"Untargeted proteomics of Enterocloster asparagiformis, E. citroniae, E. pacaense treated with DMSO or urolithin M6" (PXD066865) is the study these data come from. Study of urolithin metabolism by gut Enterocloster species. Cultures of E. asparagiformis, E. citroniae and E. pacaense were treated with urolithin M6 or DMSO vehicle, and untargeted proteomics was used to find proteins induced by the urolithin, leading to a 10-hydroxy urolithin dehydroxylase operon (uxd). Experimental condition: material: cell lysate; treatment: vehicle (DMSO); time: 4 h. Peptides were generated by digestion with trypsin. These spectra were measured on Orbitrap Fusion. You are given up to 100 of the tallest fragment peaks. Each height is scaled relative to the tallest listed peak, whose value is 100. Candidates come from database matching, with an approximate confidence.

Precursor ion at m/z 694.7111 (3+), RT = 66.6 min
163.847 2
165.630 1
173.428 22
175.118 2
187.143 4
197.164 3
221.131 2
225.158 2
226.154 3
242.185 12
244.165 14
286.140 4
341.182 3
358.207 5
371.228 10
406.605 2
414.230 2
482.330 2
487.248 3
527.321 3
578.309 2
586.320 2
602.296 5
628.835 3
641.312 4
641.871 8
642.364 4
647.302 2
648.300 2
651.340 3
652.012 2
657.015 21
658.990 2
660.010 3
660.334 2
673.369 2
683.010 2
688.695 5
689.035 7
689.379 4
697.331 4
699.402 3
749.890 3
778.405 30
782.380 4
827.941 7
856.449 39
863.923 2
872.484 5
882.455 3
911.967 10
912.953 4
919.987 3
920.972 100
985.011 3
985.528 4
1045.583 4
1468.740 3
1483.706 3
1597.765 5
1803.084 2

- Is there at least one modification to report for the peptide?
  Negative.

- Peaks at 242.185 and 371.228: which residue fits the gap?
  Spacing 129.043 -> glutamate (E), residue mass 129.043.

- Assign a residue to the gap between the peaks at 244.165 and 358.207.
  Between the peaks lies a gap of 114.042, matching asparagine (N), for which the residue mass is 114.043.

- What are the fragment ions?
    244.165 y2
  358.207 y3
  487.248 y4
  586.320 y5
  699.402 y6
  628.835 y11^2+
  749.890 y13^2+
  778.405 y14^2+
  827.941 y15^2+
  856.449 y16^2+
  920.972 y17^2+
  985.011 y18^2+
  657.015 y18^3+
  242.185 b2
  371.228 b3
  527.321 b5
  919.987 b17^2+
  226.154 y2-18
  341.182 y3-17
  911.967 y17-18^2+
  225.158 b2-17
  689.035 prec-17^3+
  286.140 int EGV
  414.230 int KEGV

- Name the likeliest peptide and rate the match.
  LKEGVGLEATRNDIVENPK
Probability: 99%